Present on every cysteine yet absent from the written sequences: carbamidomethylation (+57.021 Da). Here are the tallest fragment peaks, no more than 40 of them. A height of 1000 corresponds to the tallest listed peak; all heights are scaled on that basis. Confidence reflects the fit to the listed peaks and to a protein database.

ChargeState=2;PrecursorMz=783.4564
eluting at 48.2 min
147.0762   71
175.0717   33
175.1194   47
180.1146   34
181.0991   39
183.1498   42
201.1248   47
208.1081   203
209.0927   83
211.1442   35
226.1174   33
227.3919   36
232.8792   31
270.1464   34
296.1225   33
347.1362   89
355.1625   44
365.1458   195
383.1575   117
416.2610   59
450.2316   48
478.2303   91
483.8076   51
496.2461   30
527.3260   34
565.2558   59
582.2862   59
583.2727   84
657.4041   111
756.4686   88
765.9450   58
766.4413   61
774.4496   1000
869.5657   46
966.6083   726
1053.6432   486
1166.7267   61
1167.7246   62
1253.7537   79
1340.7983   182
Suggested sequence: QPSSLSPLVQLAGIR [0.99]
Calculated monoisotopic mass: 1564.8937 Da; Bonds covered: 10 of 14; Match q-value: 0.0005; Taxon: Escherichia coli; Residues whose order the peaks leave open: Q1-P2, Q10-L11, A12-I14
Annotation:
mz,ion
147.08,int. SS-CO
175.07,int. SS
175.12,y1+
183.15,int. PL-CO
201.12,int. SL
208.11,b2-H2O+
209.09,b2-NH3+
211.14,int. PL
226.12,b2+
296.12,b3-NH3+
383.16,b4-NH3+
416.26,y4+
483.81,y9++
496.25,b5-NH3+
527.33,y10++
582.29,b6-H2O+
583.27,b6-NH3+
657.40,y6+
756.47,y7+
774.45,p-H2O++
869.57,y8+
966.61,y9+
1053.64,y10+
1166.73,y11+
1167.72,y11+ isotope
1253.75,y12+
1340.80,y13+

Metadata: The study covers Escherichia coli and Saccharomyces cerevisiae. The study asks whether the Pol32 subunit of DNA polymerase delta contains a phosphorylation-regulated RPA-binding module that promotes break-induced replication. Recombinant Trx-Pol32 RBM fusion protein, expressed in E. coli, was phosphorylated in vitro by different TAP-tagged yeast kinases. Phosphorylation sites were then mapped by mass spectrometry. Recorded for this sample: material: recombinant Trx-Pol32 RBM (aa 248-264) fusion protein expressed in E. coli; treatment: in vitro kinase reaction with TAP-tagged Cka2. Digestion of the proteins employed trypsin. Instrument and fragmentation method: Orbitrap Exploris 480, HCD.